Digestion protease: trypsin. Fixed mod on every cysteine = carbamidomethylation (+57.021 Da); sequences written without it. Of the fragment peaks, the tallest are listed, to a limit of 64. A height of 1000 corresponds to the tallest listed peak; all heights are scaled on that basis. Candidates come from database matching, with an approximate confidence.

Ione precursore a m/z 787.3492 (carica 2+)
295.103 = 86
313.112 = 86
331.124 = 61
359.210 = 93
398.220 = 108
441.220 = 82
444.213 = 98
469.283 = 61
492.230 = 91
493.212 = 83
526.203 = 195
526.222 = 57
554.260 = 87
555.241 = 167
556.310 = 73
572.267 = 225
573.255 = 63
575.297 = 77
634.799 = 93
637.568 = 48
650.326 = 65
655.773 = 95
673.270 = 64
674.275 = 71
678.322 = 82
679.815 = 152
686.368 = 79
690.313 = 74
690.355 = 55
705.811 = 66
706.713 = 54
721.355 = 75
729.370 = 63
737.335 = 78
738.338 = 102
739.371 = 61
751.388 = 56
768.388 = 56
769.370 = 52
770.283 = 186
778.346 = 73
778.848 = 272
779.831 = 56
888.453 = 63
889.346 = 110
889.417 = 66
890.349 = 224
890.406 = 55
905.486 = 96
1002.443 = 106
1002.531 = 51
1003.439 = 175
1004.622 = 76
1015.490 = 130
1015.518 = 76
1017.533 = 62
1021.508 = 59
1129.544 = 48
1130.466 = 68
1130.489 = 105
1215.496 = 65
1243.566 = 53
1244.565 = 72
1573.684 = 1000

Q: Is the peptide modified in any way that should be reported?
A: Yes, the peptide is modified: phosphorylation on S10.

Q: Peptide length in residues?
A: It has 13 residues.

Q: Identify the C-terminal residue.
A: Arginine [R].

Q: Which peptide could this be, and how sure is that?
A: ESNLQLTDFS(+79.97)PSR
How sure: 0.90
Close rivals: ESNLQLTDFSPS(+79.97)R (confidence 0.10)

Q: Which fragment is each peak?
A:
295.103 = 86 unknown
313.112 = 86 b3-H2O
331.124 = 61 b3
359.210 = 93 unknown
398.220 = 108 unknown
441.220 = 82 unknown
444.213 = 98 b4
469.283 = 61 unknown
492.230 = 91 unknown
493.212 = 83 y8-NH3++
526.203 = 195 y4
526.222 = 57 unknown
554.260 = 87 b5-H2O
555.241 = 167 b5-NH3
556.310 = 73 unknown
572.267 = 225 b5
573.255 = 63 unknown
575.297 = 77 y5-H3PO4
634.799 = 93 unknown
637.568 = 48 unknown
650.326 = 65 unknown
655.773 = 95 unknown
673.270 = 64 y5
674.275 = 71 unknown
678.322 = 82 unknown
679.815 = 152 unknown
686.368 = 79 unknown
690.313 = 74 y6-H3PO4
690.355 = 55 unknown
705.811 = 66 unknown
706.713 = 54 unknown
721.355 = 75 unknown
729.370 = 63 unknown
737.335 = 78 unknown
738.338 = 102 unknown
739.371 = 61 unknown
751.388 = 56 unknown
768.388 = 56 b7-H2O
769.370 = 52 b7-NH3
770.283 = 186 y6-H2O
778.346 = 73 precursor-H2O++
778.848 = 272 unknown
779.831 = 56 unknown
888.453 = 63 unknown
889.346 = 110 y7
889.417 = 66 unknown
890.349 = 224 unknown
890.406 = 55 unknown
905.486 = 96 unknown
1002.443 = 106 unknown
1002.531 = 51 unknown
1003.439 = 175 unknown
1004.622 = 76 unknown
1015.490 = 130 unknown
1015.518 = 76 unknown
1017.533 = 62 unknown
1021.508 = 59 unknown
1129.544 = 48 unknown
1130.466 = 68 unknown
1130.489 = 105 y9
1215.496 = 65 b10
1243.566 = 53 y10
1244.565 = 72 y10 iso1
1573.684 = 1000 precursor

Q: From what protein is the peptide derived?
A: Actin maturation protease (ACTMAP, Q5BKX5), residues 307 to 319.